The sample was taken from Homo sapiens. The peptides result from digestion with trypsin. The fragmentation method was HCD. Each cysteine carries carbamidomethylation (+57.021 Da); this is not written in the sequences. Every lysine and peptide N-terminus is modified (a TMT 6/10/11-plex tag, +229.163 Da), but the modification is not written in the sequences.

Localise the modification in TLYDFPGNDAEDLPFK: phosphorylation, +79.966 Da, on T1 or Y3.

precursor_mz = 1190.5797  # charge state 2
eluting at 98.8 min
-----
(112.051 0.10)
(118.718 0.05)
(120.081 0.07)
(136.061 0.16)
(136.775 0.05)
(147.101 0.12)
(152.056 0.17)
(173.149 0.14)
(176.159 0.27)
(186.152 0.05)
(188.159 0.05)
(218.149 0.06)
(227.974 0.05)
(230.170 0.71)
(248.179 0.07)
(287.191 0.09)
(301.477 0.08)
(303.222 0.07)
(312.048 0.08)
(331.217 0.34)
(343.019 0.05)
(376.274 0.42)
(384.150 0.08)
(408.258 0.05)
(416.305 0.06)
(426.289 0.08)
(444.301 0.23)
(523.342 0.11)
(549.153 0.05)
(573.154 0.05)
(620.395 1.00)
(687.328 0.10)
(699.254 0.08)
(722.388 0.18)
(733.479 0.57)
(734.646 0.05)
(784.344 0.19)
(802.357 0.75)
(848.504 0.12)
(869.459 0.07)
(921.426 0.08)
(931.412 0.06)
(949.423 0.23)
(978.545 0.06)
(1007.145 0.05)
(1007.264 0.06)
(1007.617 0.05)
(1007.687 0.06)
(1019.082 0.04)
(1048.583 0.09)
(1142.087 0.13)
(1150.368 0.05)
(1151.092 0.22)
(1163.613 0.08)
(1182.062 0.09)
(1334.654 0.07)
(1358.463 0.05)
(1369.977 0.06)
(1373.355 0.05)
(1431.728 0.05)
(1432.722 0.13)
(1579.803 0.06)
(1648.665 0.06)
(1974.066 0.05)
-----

TLY[Phospho]DFPGNDAEDLPFK, with Y3 as the site. Ion(s) b1 at 331.217 and b2 at 444.301: match for Y3, no match for T1.

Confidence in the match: 0.99
Annotation: 120.081 = immonium F, 230.170 = tag ion, 303.222 = a1, 331.217 = b1, 376.274 = y1, 384.150 = internal PGND, 416.305 = a2, 426.289 = b2-H2O, 444.301 = b2, 523.342 = y2, 620.395 = y3, 687.328 = b3, 733.479 = y4, 784.344 = b4-H2O, 802.357 = b4, 848.504 = y5, 921.426 = a5, 931.412 = b5-H2O, 949.423 = b5, 1048.583 = y7, 1163.613 = y8, 1182.062 = precursor-NH3^2, 1431.728 = y11